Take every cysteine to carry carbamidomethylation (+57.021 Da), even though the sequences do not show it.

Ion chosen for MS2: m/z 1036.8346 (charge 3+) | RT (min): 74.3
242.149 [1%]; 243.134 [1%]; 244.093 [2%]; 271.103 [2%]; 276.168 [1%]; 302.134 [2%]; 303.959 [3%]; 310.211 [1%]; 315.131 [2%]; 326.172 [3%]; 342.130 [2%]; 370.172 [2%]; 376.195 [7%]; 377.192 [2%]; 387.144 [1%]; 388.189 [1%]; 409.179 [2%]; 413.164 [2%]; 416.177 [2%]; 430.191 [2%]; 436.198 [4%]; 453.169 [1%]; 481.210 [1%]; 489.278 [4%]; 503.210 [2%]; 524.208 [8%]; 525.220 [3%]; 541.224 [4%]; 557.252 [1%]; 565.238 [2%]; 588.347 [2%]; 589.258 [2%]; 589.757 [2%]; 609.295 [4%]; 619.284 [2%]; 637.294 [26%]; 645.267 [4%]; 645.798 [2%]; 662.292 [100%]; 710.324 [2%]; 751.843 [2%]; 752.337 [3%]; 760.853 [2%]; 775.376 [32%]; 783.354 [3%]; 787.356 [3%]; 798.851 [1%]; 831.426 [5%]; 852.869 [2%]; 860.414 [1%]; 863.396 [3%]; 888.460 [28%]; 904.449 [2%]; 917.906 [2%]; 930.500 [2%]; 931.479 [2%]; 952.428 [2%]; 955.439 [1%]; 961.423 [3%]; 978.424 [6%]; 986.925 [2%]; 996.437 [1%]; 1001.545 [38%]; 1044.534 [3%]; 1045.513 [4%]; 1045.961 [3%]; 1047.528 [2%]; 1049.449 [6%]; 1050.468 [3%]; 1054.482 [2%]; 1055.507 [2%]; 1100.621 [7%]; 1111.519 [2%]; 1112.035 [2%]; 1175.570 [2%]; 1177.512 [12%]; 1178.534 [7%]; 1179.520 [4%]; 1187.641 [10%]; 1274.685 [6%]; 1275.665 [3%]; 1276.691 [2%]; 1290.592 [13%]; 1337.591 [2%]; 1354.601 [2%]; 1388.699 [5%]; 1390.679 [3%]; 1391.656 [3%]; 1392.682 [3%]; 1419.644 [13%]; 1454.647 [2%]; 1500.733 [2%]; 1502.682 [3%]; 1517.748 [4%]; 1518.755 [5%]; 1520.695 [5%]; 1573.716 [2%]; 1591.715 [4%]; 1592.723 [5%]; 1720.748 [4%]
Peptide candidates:
1) DGVHDIPEDAQLETAENSSVIIIPECTR (confidence 99%)
Chemical formula: C130H210N36O50S | Mass error: +3.3 ppm | Share of listed intensity explained: 80% | Protein match: Titin (Ttn, A2ASS6) | Protein's organism: Mus musculus | Residues the ladder does not order: D1-H4, P7-E8, T27-R28
Fragment matches:
242.149  QL internal
243.134  LE internal
244.093  EN internal
276.168  y2
302.134  ETA internal
315.131  DAQ internal
326.172  DIP internal
342.130  PED internal
388.189  y6(2+)
409.179  b4
413.164  PEDA internal
416.177  TAEN internal
436.198  y3
524.208  b5
525.220  b10(2+)
541.224  PEDAQ internal
565.238  y4
589.258  b11(2+)
589.757  b11(2+) isotope
609.295  a6
619.284  b6-18
637.294  b6
645.267  y5-17
645.798  b12(2+)
662.292  y5
710.324  b13(2+)
751.843  b14-18(2+)
752.337  b14-17(2+)
760.853  b14(2+)
775.376  y6
787.356  b15-18(2+)
863.396  b8
888.460  y7
917.906  b17(2+)
952.428  b18-18(2+)
961.423  b18(2+)
978.424  b9
996.437  b19-17(2+)
1001.545  y8
1045.961  b20-17(2+)
1049.449  b10
1054.482  b20(2+)
1100.621  y9
1177.512  b11
1187.641  y10
1274.685  y11
1290.592  b12
1388.699  y12
1419.644  b13
1500.733  y13-17
1502.682  b14-18
1517.748  y13
1518.755  y13 isotope
1520.695  b14
1573.716  b15-18
1591.715  b15
1592.723  b15 isotope
1720.748  b16

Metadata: The sample derives from Mus musculus. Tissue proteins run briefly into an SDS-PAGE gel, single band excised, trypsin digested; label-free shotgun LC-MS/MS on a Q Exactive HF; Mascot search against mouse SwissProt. Protein cleavage by trypsin. Instrument used: Q Exactive HF. Fragmentation used: HCD.